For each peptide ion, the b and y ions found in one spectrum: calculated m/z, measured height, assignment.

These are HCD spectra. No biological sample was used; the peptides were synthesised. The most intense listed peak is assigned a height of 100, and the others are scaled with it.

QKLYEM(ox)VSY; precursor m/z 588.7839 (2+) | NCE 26
182.081;60 "y1" / 257.161;3 "b2"
269.113;100 "y2" / 368.182;7 "y3"
370.245;8 "b3" / 405.197;18 "b6^2+"
454.731;18 "b7^2+" / 498.247;23 "b8^2+"
515.217;7 "y4" / 533.308;5 "b4"
644.260;4 "y5" / 662.351;5 "b5"
807.323;3 "y6" / 809.386;19 "b6"
908.455;46 "b7" / 920.407;7 "y7"
995.487;24 "b8" / 1048.502;2 "y8"

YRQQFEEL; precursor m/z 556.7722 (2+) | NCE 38
132.102;86 "y1" / 288.648;7 "b4^2+"
320.172;34 "b2" / 362.182;4 "b5^2+"
448.230;36 "b3" / 576.289;100 "b4"
723.357;54 "b5" / 852.400;98 "b6"
981.442;30 "b7"

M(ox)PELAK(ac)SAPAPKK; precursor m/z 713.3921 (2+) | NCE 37
147.113;13 "y1" / 245.095;39 "b2"
275.208;6 "y2" / 372.261;100 "y3"
374.138;45 "b3" / 443.298;7 "y4"
487.222;23 "b4" / 540.350;61 "y5"
558.259;14 "b5" / 611.388;25 "y6"
639.874;19 "y12^2+" / 698.420;48 "y7"
868.525;41 "y8" / 939.562;70 "y9"
1052.646;40 "y10" / 1181.689;15 "y11"

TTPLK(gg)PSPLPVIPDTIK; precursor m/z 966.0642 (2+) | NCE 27
147.113;1 "y1" / 203.103;1 "b2"
260.197;1 "y2" / 361.245;2 "y3"
413.239;2 "b4" / 573.324;20 "y5"
655.377;18 "b5" / 686.408;4 "y6"
759.948;14 "y13^2+" / 816.490;1 "y14^2+"
839.462;1 "b7" / 865.017;54 "y15^2+"
882.529;10 "y8" / 915.540;1 "y16^2+"
1049.599;1 "b9" / 1092.666;8 "y10"
1179.698;4 "y11" / 1276.751;100 "y12"
1358.804;6 "b12" / 1518.889;3 "y13"

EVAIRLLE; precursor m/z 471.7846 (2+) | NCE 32
148.060;22 "y1" / 229.118;8 "b2"
261.145;5 "y2" / 530.330;28 "y4"
569.341;2 "b5" / 643.414;24 "y5"
682.425;2 "b6" / 714.451;100 "y6"
795.509;1 "b7" / 813.519;2 "y7"

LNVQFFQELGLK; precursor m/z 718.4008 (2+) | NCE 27
147.113;11 "y1" / 228.134;100 "b2"
317.218;18 "y3" / 327.203;31 "b3"
430.302;12 "y4" / 455.261;8 "b4"
555.303;8 "y9^2+" / 559.345;6 "y5"
602.330;5 "b5" / 604.837;10 "y10^2+"
661.859;9 "y11^2+" / 687.404;12 "y6"
834.472;47 "y7" / 981.540;69 "y8"
1109.599;63 "y9" / 1208.667;25 "y10"

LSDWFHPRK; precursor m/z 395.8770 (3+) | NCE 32
147.113;5 "y1" / 201.123;5 "b2"
269.166;16 "y4^2+" / 303.214;8 "y2"
342.701;10 "y5^2+" / 400.267;100 "y3"
435.740;17 "y6^2+" / 493.254;9 "y7^2+"
536.770;19 "y8^2+" / 537.326;71 "y4"
684.394;62 "y5" / 870.473;12 "y6"
985.500;1 "y7"

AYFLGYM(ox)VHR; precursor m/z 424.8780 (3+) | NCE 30
175.119;28 "y1" / 235.108;36 "b2"
279.644;9 "y4^2+" / 312.178;22 "y2"
361.176;16 "y5^2+" / 382.176;7 "b3"
389.687;53 "y6^2+" / 411.246;27 "y3"
446.229;47 "y7^2+" / 519.763;12 "y8^2+"
552.282;1 "b5" / 558.282;30 "y4"
721.345;13 "y5" / 778.366;100 "y6"
891.451;15 "y7"